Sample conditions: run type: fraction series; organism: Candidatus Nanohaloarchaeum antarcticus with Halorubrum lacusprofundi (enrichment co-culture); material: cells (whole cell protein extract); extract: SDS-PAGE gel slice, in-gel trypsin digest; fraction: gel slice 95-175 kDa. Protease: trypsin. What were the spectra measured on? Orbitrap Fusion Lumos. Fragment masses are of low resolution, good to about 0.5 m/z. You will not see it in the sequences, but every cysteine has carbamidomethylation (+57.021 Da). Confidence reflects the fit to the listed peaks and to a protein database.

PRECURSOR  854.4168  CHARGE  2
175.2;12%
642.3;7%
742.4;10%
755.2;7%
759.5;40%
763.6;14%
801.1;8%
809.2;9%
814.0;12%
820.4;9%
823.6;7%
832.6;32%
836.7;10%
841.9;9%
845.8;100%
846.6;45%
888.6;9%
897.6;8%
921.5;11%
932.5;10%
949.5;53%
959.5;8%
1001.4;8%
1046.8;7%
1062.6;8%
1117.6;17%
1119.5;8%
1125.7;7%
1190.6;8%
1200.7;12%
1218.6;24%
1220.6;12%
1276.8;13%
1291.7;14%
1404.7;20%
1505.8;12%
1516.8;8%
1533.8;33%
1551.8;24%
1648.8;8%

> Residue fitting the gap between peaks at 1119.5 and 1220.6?
Gap: 101.1 | Match: threonine (T) | Residue mass: 101.0

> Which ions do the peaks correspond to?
{"175.2": "y1 +R", "759.5": "y6", "888.6": "y7 +E", "959.5": "y8 +A", "1119.5": "y9 +C", "1220.6": "y10 +T", "1291.7": "y11 +A", "1551.8": "y13 +FL", "820.4": "b7", "949.5": "b8 +E", "1117.6": "b10 +PA", "1218.6": "b11 +T", "1533.8": "b13 +WE", "742.4": "y6-NH3", "932.5": "b8-NH3", "1200.7": "b11-H2O", "1516.8": "b13-NH3", "921.5": "a8", "1190.6": "a11", "1505.8": "a13", "1404.7": "y12 or b12", "845.8": "prec-H2O++"}

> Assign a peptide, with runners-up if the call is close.
RFLATCAEPATWER [firm]

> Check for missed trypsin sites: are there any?
1, located after R1.